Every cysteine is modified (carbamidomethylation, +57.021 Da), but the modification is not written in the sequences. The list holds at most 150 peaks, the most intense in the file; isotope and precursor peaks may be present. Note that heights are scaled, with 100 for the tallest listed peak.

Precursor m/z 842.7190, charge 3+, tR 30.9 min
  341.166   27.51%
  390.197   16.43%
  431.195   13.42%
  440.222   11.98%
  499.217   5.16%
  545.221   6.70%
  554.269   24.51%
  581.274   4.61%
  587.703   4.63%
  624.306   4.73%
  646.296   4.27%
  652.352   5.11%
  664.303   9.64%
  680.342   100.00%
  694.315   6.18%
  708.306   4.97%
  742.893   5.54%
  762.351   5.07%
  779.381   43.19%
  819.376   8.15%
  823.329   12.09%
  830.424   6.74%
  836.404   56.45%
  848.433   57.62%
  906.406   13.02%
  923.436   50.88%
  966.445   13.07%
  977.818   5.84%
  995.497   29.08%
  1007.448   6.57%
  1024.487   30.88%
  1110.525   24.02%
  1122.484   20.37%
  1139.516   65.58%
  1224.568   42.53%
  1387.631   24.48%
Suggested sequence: VHLSGGEPAFDNYDTSGPQNVNAH
ID confidence: 0.99
Also possible: nothing close
Modifications: none
Calculated mass: 2525.1207 Da
Error: +5.7 ppm
Matched intensity: 86%
Cleavage: one end was not made by the enzyme
Residues the ladder does not order: V1-E7, P8-A9, P18-Q19, V21-H24
Identified fragments: 680.342 = b7 | 1139.516 = y11 | 848.433 = b9 | 836.404 = y8 | 923.436 = y9 | 779.381 = y7 | 1224.568 = b12 | 1024.487 = y10 | 995.497 = b10 | 554.269 = y5 | 1387.631 = b13 | 1110.525 = b11 | 1122.484 = y11-NH3 | 390.197 = y7++ | 431.195 = internal PAFD | 906.406 = y9-NH3 | 440.222 = y4 | 819.376 = y8-NH3 | 830.424 = b9-H2O | 1007.448 = y10-NH3 | 694.315 = b13++ | 762.351 = y7-NH3 | 708.306 = internal PAFDNY

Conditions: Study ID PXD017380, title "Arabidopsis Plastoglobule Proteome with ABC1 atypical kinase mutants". Species of origin: Arabidopsis thaliana. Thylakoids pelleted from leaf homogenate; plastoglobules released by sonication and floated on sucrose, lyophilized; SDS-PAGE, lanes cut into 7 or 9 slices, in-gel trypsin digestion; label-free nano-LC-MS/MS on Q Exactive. Conditions of this sample: strain: Col-0; time: 2.5 weeks growth; medium: soil, 16 hour photoperiod. Proteins were cut into peptides with trypsin. Run on Q Exactive.